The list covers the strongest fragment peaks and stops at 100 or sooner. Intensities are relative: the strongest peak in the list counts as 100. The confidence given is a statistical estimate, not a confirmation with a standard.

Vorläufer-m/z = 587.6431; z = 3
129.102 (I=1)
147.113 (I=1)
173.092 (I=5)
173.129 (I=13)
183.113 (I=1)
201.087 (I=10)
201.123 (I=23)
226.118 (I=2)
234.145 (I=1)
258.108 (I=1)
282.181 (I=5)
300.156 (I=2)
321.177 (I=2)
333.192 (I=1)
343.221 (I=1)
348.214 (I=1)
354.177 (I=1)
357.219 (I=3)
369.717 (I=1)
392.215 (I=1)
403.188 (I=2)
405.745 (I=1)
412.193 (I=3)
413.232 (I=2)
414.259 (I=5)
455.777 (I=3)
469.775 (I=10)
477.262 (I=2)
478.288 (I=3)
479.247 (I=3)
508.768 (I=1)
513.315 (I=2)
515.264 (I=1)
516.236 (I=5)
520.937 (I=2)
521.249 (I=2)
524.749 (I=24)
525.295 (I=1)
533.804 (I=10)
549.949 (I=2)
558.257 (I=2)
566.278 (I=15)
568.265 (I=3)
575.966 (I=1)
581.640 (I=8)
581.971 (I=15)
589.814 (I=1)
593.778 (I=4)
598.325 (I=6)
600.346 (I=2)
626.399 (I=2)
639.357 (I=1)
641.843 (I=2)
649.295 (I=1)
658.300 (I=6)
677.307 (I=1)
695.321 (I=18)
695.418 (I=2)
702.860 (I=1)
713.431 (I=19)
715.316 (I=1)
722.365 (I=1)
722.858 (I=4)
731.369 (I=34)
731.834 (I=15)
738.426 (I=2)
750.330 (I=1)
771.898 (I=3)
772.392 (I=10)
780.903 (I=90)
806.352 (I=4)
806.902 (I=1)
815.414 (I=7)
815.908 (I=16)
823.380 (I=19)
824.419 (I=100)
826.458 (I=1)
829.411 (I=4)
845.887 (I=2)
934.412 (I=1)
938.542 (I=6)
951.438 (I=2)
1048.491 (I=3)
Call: ISVGRLSPQQESSASSK
Confidence: confident
Modifications: none; Formula: C72H125N23O28; Error: +0.6 ppm; Bonds covered: 16 of 16; Order not shown by the fragments: none
Fragment annotation:
* 129.102 = y1-H2O
* 147.113 = y1
* 173.129 = a2
* 183.113 = b2-H2O
* 201.123 = b2
* 226.118 = int(PQ)
* 234.145 = y2
* 258.108 = int(QE)
* 282.181 = b3-H2O
* 321.177 = y3
* 348.214 = b7-H2O^2
* 354.177 = int(PQQ)
* 392.215 = y4
* 403.188 = y8-H2O^2
* 405.745 = b8^2
* 412.193 = y8^2
* 469.775 = b9^2
* 479.247 = y5
* 513.315 = b5
* 516.236 = y10-NH3^2
* 520.937 = y15^3
* 524.749 = y10^2
* 525.295 = b10-NH3^2
* 533.804 = b10^2
* 549.949 = y16^3
* 566.278 = y6
* 568.265 = y11^2
* 581.640 = p-H2O^3
* 581.971 = p-NH3^3
* 589.814 = b11-NH3^2
* 598.325 = b11^2
* 626.399 = b6
* 641.843 = b12^2
* 677.307 = y7-H2O
* 695.321 = y7
* 695.418 = b7-H2O
* 702.860 = y13^2
* 713.431 = b7
* 722.365 = y14-H2O^2
* 722.858 = y14-NH3^2
* 731.369 = y14^2
* 771.898 = y15-H2O^2
* 772.392 = y15-NH3^2
* 780.903 = y15^2
* 806.352 = y8-NH3
* 815.414 = y16-H2O^2
* 815.908 = y16-NH3^2
* 823.380 = y8
* 824.419 = y16^2
* 934.412 = y9-NH3
* 938.542 = b9
* 951.438 = y9
* 1048.491 = y10

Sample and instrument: Sample conditions: run type: standard. The experiment used HCD for fragmentation. These are synthetic peptides, not a digest.